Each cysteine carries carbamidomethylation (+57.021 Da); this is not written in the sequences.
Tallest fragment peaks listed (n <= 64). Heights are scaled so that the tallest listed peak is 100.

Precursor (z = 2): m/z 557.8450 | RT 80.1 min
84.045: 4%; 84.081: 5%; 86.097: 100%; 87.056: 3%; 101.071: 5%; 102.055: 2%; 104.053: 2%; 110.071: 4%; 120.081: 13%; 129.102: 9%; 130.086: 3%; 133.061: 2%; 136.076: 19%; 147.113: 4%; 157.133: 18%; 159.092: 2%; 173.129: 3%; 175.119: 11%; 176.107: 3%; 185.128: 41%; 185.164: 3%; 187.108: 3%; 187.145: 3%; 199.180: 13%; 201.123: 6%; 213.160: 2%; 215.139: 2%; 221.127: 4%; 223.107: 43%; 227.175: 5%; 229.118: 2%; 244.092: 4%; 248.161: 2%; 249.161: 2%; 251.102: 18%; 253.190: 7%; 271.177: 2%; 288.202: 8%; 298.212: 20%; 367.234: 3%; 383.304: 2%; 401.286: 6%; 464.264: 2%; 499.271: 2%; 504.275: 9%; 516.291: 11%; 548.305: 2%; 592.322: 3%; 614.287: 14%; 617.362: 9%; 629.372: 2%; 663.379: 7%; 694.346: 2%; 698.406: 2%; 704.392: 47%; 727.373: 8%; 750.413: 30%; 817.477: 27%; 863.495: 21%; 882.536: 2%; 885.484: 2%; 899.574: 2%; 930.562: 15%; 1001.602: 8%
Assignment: IALLSLSELR, 0.99
Modified residues: none; Monoisotopic mass: 1113.6758 Da; Error: -0.3 ppm; Bonds covered: 8 of 9; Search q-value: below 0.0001; Protein: Golgin subfamily A conserved domain-containing protein (100116846, A0A7M7G6H6); Species: Nasonia vitripennis; Neutral mass: 1113.675 Da; Residues the ladder does not order: S7-E8
Annotated peaks:
y1 +R: 175.119
y2 +L: 288.202
y4 +SE: 504.275
y5 +L: 617.362
y6 +S: 704.392
y7 +L: 817.477
y8 +L: 930.562
y9 +A: 1001.602
b2 +IA: 185.128
b3 +L: 298.212
y2-NH3: 271.177
a2: 157.133
int. LS-CO: 173.129
int. LL-CO: 199.180
int. LS: 201.123
int. LL: 227.175
Imm-E-H2O: 84.045
Imm-L/I: 86.097
Imm-E: 102.055

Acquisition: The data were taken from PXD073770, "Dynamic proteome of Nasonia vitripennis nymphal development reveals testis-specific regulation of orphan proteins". The sample derives from Nasonia vitripennis. Digestion enzyme: trypsin. Instrument for these spectra: Q Exactive HF.